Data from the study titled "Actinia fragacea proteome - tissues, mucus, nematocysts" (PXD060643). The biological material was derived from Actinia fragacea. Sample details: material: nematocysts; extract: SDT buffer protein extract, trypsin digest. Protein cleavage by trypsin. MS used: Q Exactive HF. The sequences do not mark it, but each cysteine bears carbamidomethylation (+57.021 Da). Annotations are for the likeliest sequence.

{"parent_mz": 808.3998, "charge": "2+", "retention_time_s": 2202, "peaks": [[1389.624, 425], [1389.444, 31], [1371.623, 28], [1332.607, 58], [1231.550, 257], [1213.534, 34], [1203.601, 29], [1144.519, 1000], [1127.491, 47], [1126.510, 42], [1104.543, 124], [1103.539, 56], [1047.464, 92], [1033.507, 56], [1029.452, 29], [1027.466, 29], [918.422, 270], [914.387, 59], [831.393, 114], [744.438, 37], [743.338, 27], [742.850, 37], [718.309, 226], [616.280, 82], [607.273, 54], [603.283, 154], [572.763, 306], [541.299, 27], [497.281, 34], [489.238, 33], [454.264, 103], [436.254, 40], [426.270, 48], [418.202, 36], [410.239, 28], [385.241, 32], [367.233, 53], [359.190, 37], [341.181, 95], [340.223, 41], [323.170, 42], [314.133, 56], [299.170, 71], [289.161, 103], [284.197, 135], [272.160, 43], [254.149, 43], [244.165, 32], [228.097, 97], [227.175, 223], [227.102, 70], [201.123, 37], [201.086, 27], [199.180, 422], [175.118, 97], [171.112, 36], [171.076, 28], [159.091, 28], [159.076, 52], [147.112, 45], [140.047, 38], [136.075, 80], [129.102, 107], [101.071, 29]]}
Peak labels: 159.076 internal GT; 171.112 internal LG; 175.118 y(1); 199.180 a(2); 201.086 internal AE; 201.123 internal SI; 227.102 internal PE; 227.175 b(2); 254.149 internal LGT-18; 272.160 internal LGT; 284.197 b(3); 289.161 y(2); 314.133 internal SPE; 359.190 internal LGTS; 367.233 b(4)-18; 385.241 b(4); 418.202 y(3); 454.264 b(5)-18; 489.238 y(4); 572.763 y(10)^2; 603.283 y(5); 607.273 y(11)-18^2; 616.280 y(11)^2; 718.309 y(6); 742.850 y(14)-18^2; 743.338 y(14)-17^2; 831.393 y(7); 918.422 y(8); 1029.452 y(9)-18; 1047.464 y(9); 1126.510 y(10)-18; 1127.491 y(10)-17; 1144.519 y(10); 1213.534 y(11)-18; 1231.550 y(11); 1332.607 y(12); 1389.624 y(13)
Potential peptides:
#1 ILGTSPESIDNAENR [99%]
PTMs: none
Explained intensity: 78%
Backbone bonds with an ion: 13 of 14
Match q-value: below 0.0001
Protein match: CAD protein-like isoform X1 (LOC116308028, A0A6P8J8Y9)
Location: 1079-1093
Order not shown by the fragments: none